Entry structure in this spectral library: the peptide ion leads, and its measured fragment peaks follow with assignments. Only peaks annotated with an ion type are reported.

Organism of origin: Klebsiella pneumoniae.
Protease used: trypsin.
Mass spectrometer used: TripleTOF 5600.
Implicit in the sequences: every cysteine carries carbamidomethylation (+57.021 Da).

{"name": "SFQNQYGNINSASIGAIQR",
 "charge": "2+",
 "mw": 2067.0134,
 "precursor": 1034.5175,
 "mz": [1300.6938, 1016.5589, 544.3201, 1463.7590, 175.1192, 744.4327, 243.1093, 1243.6686, 207.1132, 1129.6409, 303.1762, 902.5052, 416.2617, 235.1090, 363.1667, 292.1301],
 "rel": [100, 100, 71, 65, 46, 45, 26, 23, 22, 22, 21, 19, 17, 17, 16, 12],
 "assignment": ["y13", "y10", "y5", "y14", "y1", "y7", "QN internal", "y12", "a2", "y11", "y2", "y9", "y3", "b2", "b3", "QY internal"]}
Reliability: 99%